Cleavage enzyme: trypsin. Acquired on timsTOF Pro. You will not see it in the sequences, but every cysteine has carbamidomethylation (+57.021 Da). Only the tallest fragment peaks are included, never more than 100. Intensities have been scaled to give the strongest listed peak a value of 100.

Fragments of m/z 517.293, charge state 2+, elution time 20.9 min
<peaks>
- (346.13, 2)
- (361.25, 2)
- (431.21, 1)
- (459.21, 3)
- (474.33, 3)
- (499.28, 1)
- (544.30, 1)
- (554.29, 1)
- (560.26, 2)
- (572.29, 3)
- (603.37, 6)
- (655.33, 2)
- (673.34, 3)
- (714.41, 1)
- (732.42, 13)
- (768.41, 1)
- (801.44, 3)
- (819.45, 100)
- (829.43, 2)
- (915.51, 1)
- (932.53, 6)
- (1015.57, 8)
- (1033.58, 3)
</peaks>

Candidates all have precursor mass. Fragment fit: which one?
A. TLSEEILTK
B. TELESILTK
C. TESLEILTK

It's A: TLSEEILTK.

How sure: 99%
Marked peaks:
346.13: internal SEE
361.25: y(3)
431.21: b(4)
459.21: internal LSEE
474.33: y(4)
560.26: b(5)
603.37: y(5)
655.33: b(6)-H2O
673.34: b(6)
714.41: y(6)-H2O
732.42: y(6)
768.41: b(7)-H2O
801.44: y(7)-H2O
819.45: y(7)
915.51: y(8)-NH3
932.53: y(8)
1033.58: precursor